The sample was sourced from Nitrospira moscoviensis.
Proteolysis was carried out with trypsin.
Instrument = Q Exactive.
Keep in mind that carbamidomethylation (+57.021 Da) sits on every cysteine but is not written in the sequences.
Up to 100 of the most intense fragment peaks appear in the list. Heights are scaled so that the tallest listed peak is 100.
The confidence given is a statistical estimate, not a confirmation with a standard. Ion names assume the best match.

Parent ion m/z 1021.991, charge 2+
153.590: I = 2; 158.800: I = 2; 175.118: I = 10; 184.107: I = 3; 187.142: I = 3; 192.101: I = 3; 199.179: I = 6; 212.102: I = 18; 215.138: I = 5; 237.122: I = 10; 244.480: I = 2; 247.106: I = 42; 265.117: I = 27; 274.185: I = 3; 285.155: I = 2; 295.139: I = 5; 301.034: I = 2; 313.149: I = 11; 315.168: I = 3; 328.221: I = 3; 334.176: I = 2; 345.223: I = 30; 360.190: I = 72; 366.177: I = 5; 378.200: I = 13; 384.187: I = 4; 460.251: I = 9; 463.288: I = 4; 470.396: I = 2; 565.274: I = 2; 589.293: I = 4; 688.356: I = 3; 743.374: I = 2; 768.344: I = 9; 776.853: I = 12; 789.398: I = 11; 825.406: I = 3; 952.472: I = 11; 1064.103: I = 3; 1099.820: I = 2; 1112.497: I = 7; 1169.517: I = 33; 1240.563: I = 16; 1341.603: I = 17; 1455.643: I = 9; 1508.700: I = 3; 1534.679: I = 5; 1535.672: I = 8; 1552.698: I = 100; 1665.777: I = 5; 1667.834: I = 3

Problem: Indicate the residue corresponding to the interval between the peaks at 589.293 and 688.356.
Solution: Gap of 99.063 observed, consistent with residue mass 99.068 for valine (V).

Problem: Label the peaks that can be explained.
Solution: {"175.118": "y1+", "274.185": "y2+", "345.223": "y3+", "460.251": "y4+", "589.293": "y5+", "688.356": "y6+", "789.398": "y7+", "952.472": "y8+", "1112.497": "y9+", "1169.517": "y10+", "1240.563": "y11+", "1341.603": "y12+", "1455.643": "y13+", "1552.698": "y14+", "776.853": "y14++", "1665.777": "y15+", "265.117": "b2+", "378.200": "b3+", "1534.679": "y14-H2O+", "1535.672": "y14-NH3+", "768.344": "y14-NH3++", "247.106": "b2-H2O+", "360.190": "b3-H2O+", "237.122": "a2+", "184.107": "internal-PN-CO", "187.142": "internal-TI-CO", "212.102": "internal-PN", "215.138": "internal-TI", "295.139": "internal-PNT-H2O", "313.149": "internal-PNT", "328.221": "internal-TIL", "384.187": "internal-PNTA"}

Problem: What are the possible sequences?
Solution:
1. YTILPNTAGCYTVEDAVR (firm)

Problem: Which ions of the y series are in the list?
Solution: y1, y2, y3, y4, y5, y6, y7, y8, y9, y10, y11, y12, y13, y14 and y15.

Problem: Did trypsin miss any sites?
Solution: Zero missed sites.